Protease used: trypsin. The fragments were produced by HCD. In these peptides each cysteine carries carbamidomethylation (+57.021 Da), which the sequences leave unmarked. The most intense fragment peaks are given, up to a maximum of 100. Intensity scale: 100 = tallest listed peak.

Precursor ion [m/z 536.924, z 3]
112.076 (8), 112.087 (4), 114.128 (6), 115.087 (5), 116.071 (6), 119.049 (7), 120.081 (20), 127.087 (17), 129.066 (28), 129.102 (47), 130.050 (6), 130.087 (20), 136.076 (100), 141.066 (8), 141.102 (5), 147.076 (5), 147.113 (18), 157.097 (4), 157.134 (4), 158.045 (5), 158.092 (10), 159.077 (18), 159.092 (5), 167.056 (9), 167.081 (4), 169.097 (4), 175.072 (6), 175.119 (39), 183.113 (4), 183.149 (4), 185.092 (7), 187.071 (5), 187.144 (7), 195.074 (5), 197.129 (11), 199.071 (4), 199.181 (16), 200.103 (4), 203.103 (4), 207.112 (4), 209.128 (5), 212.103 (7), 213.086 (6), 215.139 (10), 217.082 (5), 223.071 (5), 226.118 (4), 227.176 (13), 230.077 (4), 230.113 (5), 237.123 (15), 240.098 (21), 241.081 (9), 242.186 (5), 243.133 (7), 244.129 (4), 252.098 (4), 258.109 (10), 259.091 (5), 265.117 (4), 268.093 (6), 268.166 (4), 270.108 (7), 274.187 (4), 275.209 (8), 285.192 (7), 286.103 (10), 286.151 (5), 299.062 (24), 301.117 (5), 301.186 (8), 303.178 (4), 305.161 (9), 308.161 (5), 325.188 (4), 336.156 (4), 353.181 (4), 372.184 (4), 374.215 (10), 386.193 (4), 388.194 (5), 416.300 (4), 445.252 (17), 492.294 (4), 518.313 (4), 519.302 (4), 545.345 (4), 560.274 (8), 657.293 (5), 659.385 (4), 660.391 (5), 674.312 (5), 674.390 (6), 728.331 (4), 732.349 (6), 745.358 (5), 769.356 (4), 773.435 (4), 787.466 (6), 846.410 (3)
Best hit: IK[Carbamyl]EASEYANDAAQR
Probability correct: 0.75
Not ruled out: [Carbamyl]-IKEASEYANDAAQR, 0.10
Precursor neutral mass: 1607.750 Da
Fragment annotation for the leading candidate: [(112.087, "imm R-NH3"), (136.076, "imm Y"), (158.092, "y(1)-NH3"), (175.119, "y(1)"), (258.109, "int DAA"), (268.166, "b(2)-NH3"), (285.192, "b(2)"), (286.151, "y(2)-NH3"), (303.178, "y(2)"), (374.215, "y(3)"), (445.252, "y(4)"), (560.274, "y(5)"), (657.293, "y(6)-NH3"), (728.331, "y(7)-NH3"), (745.358, "y(7)")]